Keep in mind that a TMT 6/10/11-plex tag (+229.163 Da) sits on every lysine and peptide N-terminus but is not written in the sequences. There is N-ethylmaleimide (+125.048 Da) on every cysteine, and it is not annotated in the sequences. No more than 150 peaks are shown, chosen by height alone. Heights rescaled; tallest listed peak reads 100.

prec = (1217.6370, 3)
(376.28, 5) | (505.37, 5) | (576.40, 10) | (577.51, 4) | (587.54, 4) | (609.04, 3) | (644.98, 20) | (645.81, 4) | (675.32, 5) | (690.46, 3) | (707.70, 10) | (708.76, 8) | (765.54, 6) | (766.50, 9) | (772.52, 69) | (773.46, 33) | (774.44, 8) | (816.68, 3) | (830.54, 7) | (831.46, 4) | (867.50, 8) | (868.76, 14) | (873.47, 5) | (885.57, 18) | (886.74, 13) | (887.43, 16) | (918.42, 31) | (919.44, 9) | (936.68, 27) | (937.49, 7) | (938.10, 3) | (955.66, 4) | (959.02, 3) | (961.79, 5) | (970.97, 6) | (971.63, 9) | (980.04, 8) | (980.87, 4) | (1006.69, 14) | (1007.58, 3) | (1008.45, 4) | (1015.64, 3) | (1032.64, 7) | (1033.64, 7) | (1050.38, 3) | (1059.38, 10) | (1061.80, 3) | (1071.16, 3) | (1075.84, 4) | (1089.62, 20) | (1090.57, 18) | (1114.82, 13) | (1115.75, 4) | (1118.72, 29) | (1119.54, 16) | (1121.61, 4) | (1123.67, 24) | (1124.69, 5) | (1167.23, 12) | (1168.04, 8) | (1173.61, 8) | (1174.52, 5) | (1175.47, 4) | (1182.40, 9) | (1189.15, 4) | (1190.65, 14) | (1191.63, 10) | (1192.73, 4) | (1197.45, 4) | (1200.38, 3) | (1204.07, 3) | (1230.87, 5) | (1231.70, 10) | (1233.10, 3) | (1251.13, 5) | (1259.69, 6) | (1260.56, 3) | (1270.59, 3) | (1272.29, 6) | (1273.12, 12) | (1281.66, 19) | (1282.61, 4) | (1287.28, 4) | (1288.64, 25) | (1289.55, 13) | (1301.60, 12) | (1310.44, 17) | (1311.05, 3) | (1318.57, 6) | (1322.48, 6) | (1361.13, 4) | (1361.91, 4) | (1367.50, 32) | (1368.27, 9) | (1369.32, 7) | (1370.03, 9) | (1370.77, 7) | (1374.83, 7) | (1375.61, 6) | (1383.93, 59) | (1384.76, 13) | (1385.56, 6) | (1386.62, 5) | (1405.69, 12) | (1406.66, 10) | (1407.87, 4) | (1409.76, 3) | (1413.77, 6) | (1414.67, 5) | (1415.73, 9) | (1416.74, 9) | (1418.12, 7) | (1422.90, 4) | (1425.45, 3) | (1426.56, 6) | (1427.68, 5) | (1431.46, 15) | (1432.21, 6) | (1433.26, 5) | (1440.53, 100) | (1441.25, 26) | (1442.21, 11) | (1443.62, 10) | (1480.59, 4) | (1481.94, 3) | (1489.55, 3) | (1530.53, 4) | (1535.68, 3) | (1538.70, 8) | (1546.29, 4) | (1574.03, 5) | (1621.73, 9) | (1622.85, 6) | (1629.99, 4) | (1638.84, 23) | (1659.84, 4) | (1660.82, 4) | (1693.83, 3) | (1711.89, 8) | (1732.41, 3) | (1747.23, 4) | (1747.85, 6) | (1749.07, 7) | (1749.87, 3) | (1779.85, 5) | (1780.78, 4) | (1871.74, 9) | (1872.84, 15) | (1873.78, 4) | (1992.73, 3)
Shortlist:
1) TTEELDRVDQNELVSASESQTGFLPVAEK (99%)
Molecular formula: C151[13C]8H258N38[15N]2O57 | Matched intensity: 53% | Bond coverage: 21 of 28 | Species: Mus musculus | Residues whose order the peaks leave open: T1-E4, L5-D6, R7-D9, N11-E12
Fragment annotation:
376.28	y1
505.37	y2
576.40	y3
577.51	y3 13C
644.98	b9 2+
675.32	y4
690.46	b4
772.52	y5
773.46	y5 13C
867.50	y6-H2O
885.57	y6
886.74	y6 13C
887.43	b13 2+
918.42	b6
919.44	b6 13C
936.68	b14 2+
980.04	b15 2+
1006.69	b16-H2O 2+
1032.64	y7
1059.38	b17 2+
1089.62	y8
1090.57	y8 13C
1123.67	b18 2+
1167.23	b19 2+
1182.40	y20 2+
1190.65	y9
1191.63	y9 13C
1270.59	b9-H2O
1281.66	b21 2+
1288.64	b9
1289.55	b9 13C
1310.44	b22 2+
1367.50	y23 2+
1383.93	b23 2+
1405.69	y11
1406.66	y11 13C
1415.73	y24-H2O 2+
1416.74	b10
1440.53	b24 2+
1621.73	y13
1622.85	y13 13C
1659.84	b12
1779.85	y15
1780.78	y15 13C

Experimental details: Organism(s): Mus musculus. Proteins were cut into peptides with trypsin. Acquired on LTQ Orbitrap Velos with CID. Fragment m/z values are accurate only to about 0.5.